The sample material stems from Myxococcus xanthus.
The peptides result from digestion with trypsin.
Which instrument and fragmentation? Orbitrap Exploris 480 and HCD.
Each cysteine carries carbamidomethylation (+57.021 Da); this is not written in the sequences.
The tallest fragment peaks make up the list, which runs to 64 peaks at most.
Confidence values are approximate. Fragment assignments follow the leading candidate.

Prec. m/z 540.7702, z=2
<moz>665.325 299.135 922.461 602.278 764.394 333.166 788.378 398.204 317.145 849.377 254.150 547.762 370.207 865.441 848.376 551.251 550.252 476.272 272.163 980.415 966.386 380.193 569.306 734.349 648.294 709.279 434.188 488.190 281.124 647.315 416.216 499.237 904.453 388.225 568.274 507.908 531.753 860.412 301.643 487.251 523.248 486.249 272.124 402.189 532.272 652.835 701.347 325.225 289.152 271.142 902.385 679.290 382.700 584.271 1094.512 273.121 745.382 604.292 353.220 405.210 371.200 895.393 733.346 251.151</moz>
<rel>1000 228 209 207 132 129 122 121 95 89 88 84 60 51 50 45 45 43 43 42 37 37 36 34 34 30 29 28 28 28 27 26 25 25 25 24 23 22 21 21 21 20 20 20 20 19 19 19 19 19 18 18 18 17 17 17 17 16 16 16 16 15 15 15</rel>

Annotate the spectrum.
a4 at 289.152, b4-H2O at 299.135, b4 at 317.145, y5²⁺ at 333.166, y6²⁺ at 382.700, b5-H2O at 398.204, y3 at 405.210, b5 at 416.216, y4-NH3 at 551.251, y4 at 568.274, y5-H2O at 647.315, y5-NH3 at 648.294, y5 at 665.325, y6 at 764.394, y7 at 865.441, y8-H2O at 904.453, y8 at 922.461

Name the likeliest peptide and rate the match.
SAGTVPYTER (firm)

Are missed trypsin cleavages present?
There are none.